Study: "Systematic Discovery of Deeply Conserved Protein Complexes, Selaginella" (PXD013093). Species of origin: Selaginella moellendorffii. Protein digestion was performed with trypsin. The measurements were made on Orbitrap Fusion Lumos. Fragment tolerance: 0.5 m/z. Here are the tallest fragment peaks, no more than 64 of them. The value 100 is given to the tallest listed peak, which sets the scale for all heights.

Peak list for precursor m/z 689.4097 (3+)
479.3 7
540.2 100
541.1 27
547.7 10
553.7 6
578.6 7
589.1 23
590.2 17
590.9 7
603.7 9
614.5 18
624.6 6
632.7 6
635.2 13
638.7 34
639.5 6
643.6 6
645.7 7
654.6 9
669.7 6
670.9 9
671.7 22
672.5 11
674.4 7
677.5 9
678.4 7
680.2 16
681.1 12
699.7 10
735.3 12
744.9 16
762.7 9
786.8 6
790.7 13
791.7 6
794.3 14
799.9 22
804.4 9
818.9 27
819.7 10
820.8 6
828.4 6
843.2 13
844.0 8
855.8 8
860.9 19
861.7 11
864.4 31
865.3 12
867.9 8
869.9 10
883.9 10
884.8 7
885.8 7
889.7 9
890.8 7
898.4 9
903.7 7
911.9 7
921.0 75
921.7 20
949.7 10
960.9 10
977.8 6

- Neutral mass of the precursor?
  2065.207 Da, the result of (m/z minus 1.00728) times 3.

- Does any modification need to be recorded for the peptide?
  Modifications to report: none.

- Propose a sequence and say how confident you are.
  LLIEEERPILTSAVEIIK (firm, 99%)

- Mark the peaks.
  * 654.6 = b11(2+)
* 864.4 = y15(2+)
* 921.0 = y16(2+)